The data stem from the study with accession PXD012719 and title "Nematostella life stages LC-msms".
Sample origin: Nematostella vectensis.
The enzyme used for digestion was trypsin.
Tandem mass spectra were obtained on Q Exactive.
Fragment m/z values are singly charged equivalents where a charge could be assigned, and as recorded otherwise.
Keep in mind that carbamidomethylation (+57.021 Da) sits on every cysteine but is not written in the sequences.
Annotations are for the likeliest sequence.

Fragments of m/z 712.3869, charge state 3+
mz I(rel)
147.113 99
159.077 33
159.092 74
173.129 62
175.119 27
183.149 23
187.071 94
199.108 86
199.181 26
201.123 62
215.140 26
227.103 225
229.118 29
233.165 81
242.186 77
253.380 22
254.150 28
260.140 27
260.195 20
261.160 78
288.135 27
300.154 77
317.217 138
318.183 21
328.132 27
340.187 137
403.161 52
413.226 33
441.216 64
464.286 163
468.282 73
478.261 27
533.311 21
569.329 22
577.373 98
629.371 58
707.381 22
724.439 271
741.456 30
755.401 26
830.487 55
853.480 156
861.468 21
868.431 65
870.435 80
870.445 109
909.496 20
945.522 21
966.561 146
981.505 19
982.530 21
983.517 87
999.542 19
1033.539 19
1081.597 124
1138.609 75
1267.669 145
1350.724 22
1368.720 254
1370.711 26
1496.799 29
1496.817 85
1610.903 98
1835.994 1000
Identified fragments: 147.113 y1, 260.195 y2, 317.217 y3, 464.286 y4, 577.373 y5, 724.439 y6, 853.480 y7, 966.561 y8, 1081.597 y9, 1267.669 y10, 1368.720 y11, 1496.817 y12, 1835.994 y15, 187.071 b2, 300.154 b3, 242.186 y2-H2O, 1350.724 y11-H2O, 861.468 y14-NH3^2, 909.496 y15-H2O^2, 159.077 a2, 199.108 int PE-CO, 201.123 int DL-CO, 227.103 int PE, 229.118 int DL, 233.165 int FL-CO, 260.140 int TW-CO, 261.160 int FL, 288.135 int TW, 318.183 int LFG, 340.187 int LPE, 403.161 int TWD, 468.282 int PELK, 569.329 int PELKT, 159.092 imm. W
Best hit: ADLPELKTWDLEFLFGIK [near certain]
Share of listed intensity explained: 76%
Source protein: Vitellogenin (NEMVEDRAFT_v1g205229, A7S177)
Protein positions: 1186-1203
Residues the ladder does not order: A1-D2, P4-L6